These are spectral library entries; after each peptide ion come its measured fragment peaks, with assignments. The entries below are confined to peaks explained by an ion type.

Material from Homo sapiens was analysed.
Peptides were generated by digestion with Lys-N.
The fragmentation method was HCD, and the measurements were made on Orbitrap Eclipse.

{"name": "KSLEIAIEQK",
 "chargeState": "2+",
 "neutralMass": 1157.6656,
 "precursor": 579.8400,
 "masses": [129.102,130.087,258.145,275.171,330.165,386.203,404.214,517.299,571.332,588.334,642.385,701.416,755.461,830.461,884.507,943.543,1030.566],
 "heights": [1.000,0.084,0.151,0.085,0.095,0.122,0.088,0.065,0.183,0.136,0.123,0.178,0.107,0.112,0.096,0.190,0.320],
 "ion": ["y1-H2O","y1-NH3","y2-NH3","y2","internal-SLE","y3-H2O","y3","y4","prec-NH3++","y5","b6","y6","b7","y7","b8","y8","y9"]}
Confidence: 99%

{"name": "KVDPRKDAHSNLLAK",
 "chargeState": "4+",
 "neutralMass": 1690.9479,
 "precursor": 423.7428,
 "masses": [129.102,130.086,147.113,218.149,326.171,343.197,391.724,418.236,427.248,450.591,645.390],
 "heights": [0.490,0.208,0.250,0.111,0.310,0.356,0.078,0.096,0.090,1.000,0.147],
 "ion": ["y1-H2O","y1-NH3","y1","y2","b3-NH3","b3","y7++","y11+++","y8++","y12+++","y6"]}
Confidence: 99%